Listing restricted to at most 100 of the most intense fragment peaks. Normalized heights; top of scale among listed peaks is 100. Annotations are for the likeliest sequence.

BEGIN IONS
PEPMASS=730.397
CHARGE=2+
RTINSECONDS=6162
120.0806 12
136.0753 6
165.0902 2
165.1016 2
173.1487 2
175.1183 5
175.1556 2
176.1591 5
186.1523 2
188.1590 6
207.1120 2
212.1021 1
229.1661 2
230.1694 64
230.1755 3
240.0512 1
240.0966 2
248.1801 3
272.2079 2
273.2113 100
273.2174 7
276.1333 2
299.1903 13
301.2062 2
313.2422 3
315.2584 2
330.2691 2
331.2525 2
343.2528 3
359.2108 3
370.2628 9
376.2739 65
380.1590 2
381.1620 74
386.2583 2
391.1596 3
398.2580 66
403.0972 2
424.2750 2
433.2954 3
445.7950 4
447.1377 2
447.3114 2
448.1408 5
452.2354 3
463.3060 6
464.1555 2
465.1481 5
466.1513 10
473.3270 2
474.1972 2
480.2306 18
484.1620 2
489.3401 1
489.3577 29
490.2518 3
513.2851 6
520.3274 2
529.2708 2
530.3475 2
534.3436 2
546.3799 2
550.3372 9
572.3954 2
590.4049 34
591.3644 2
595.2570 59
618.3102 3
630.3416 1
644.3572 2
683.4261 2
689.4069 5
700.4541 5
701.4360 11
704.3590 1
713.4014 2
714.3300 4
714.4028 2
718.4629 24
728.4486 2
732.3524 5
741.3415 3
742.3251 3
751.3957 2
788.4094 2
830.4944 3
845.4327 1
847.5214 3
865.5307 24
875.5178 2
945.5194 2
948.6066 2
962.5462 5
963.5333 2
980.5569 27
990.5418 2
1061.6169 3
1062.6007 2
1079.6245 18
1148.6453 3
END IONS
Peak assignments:
  120.0806 imm. F
  230.1694 intact tag
  276.1333 internal-FQ
  376.2739 y1
  381.1620 b1
  391.1596 internal-DFQ
  452.2354 a2
  480.2306 b2
  489.3577 y2
  572.3954 y3-H2O
  590.4049 y3
  595.2570 b3
  700.4541 y4-H2O
  701.4360 y4-NH3
  714.3300 a4
  718.4629 y4
  742.3251 b4
  847.5214 y5-H2O
  865.5307 y5
  962.5462 y6-H2O
  963.5333 y6-NH3
  980.5569 y6
  1061.6169 y7-H2O
  1062.6007 y7-NH3
  1079.6245 y7
Best match: [+229.1629]-C[+47.9847]VDFQTLK[+229.1629]
Match confidence: strong, 90%
Theoretical neutral mass: 1458.7794 Da
Bond coverage: 7 of 7
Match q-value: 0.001
Residues the ladder does not order: none

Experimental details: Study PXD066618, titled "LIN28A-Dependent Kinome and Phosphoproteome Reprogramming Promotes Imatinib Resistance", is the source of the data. The sample was obtained from Homo sapiens. Experimental condition: material: cells; medium: IMDM with GlutaMAX and 10% fetal bovine serum; extract: pSer/pThr phosphopeptides (Ti4+-IMAC). The digestion used trypsin. Fragmentation was carried out by HCD, with Q Exactive Plus as the instrument.